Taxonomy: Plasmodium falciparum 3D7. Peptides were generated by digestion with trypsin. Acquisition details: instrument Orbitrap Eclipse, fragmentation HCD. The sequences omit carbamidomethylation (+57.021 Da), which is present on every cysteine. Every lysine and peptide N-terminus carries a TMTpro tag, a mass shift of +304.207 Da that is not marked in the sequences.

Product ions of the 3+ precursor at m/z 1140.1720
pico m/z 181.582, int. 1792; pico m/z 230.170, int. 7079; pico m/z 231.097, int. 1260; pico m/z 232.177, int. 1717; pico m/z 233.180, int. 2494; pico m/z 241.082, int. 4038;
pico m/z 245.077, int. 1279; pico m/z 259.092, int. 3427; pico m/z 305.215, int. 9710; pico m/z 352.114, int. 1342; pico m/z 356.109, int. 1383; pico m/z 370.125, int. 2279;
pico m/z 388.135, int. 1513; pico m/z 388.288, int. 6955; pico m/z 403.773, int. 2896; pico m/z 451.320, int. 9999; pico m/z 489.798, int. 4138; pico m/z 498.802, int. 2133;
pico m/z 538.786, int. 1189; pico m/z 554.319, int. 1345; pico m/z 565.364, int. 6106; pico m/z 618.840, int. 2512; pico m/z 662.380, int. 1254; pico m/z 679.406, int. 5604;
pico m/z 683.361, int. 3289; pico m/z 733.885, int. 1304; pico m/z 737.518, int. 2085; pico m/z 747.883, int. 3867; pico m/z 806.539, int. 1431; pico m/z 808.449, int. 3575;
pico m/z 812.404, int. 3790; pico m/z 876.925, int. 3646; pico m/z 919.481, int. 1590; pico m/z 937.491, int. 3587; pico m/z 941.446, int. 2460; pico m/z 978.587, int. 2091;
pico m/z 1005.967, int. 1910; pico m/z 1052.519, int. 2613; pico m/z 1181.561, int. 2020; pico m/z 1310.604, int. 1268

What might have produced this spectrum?
1. KS(+79.97)GDEEEEEEEEEEDEENNK (0.99)

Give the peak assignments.
- y1 +K, 451.320
- y2 +N, 565.364
- y3 +N, 679.406
- y4 +E, 808.449
- y5 +E, 937.491
- y6 +D, 1052.519
- y7 +E, 1181.561
- y8 +E, 1310.604
- b1 +K, 737.518
- b4++ +S(+79.97)GD, 538.786
- y3-NH3, 662.380
- y5-H2O, 919.481
- b2-H3PO4, 806.539
- b2-H3PO4++, 403.773
- b4-H3PO4, 978.587
- b4-H3PO4++, 489.798
- b5-H3PO4++, 554.319
- b6-H3PO4++, 618.840
- b7-H3PO4++, 683.361
- b8-H3PO4++, 747.883
- b9-H3PO4++, 812.404
- b10-H3PO4++, 876.925
- b11-H3PO4++, 941.446
- b12-H3PO4++, 1005.967
- internal-EE-CO, 231.097
- internal-EE-H2O, 241.082
- internal-DE, 245.077
- internal-EE, 259.092
- internal-EEE-H2O, 370.125
- internal-EEE, 388.135
- intact tag, 305.215

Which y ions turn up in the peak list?
y1, y2, y3, y4, y5, y6, y7 and y8.